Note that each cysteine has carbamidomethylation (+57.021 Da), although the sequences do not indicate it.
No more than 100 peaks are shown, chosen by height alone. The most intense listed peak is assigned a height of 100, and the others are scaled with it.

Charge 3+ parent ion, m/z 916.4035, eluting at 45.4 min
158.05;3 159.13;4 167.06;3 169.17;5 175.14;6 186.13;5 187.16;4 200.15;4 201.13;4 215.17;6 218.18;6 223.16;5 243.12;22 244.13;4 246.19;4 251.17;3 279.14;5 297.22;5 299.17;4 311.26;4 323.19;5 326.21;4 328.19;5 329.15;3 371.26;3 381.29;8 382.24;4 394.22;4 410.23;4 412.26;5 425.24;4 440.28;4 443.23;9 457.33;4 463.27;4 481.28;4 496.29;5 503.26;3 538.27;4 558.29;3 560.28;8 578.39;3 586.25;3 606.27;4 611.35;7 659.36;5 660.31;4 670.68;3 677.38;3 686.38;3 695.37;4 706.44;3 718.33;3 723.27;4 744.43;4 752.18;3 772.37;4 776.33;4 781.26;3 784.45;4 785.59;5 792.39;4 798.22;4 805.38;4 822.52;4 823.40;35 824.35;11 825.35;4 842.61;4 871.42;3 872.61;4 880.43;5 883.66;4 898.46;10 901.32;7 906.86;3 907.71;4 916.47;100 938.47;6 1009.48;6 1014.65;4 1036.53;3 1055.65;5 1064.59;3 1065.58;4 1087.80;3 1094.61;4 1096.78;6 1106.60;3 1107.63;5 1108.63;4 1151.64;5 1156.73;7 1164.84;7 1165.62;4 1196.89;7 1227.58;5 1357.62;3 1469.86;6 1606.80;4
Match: GGQLTVEM[+15.9949]DGHHLEAFADPDDDYAK
Certainty: 98%
Chemical formula: C117H171N31O44S
Monoisotopic mass: 2746.1817 Da
Matched intensity: 27%
Protein match: Cytochrome c oxidase subunit V, putative (Tb09.160.1820, Q38FK9)
Order not fixed by the main ion series: G1-Q3, E7-G10, L13-E14, A15-F16, P19-D20, A24-K25
Peaks accounted for: y2 (218.18); y3 (381.29); y4 (496.29); y5 (611.35); y7 (823.40); y7 2+ (412.26); y8 (938.47); y9 (1009.48); y11 (1227.58); y13 (1469.86); y14 (1606.80); y15 2+ (872.61); y19 2+ (1096.78); y21 2+ (1196.89); b3 (243.12); b5 (457.33); y7-H2O (805.38); b5-NH3 (440.28); a3 (215.17); y7 isotope (824.35)

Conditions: The specimen is from Trypanosoma brucei. Sample conditions: strain: procyclic form 29-13; material: mitochondrial extract; extract: streptavidin pulldown of biotinylated proteins; genotype: RESC6-TurboID, RESC14 RNAi. Enzymatic digestion was performed using trypsin. The measurements used Orbitrap Fusion Lumos as the mass spectrometer and HCD for fragmentation. The fragment scans are low resolution (about ±0.5 m/z).